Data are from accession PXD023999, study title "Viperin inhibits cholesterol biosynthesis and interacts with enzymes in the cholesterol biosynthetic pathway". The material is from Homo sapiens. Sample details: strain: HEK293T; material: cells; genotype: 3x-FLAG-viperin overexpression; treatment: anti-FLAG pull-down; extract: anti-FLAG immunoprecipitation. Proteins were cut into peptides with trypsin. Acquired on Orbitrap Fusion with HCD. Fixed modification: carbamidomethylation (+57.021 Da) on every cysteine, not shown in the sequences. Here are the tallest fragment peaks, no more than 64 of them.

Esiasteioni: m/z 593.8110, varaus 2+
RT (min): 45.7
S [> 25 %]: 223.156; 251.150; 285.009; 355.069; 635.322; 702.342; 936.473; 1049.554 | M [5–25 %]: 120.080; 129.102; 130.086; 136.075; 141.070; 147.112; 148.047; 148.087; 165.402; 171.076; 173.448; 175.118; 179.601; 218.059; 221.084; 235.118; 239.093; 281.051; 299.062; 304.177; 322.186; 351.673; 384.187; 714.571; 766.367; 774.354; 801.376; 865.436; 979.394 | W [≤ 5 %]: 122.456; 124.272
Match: HLAVMPHPER (confident, 99%)
Elemental formula: C52H83N17O13S | Theoretical neutral mass: 1185.6077 Da | Protein: Phosphoribosylformylglycinamidine synthase (PFAS, O15067) | Position in protein: 1291-1300 | Organism: Homo sapiens | Precursor neutral mass: 1185.607 Da
Peaks accounted for:
175.12 y1
635.32 y5
766.37 y6
865.44 y7
936.47 y8
1049.55 y9
251.15 b2
322.19 b3
384.19 y3-NH3
304.18 b3-H2O
223.16 a2
235.12 PH internal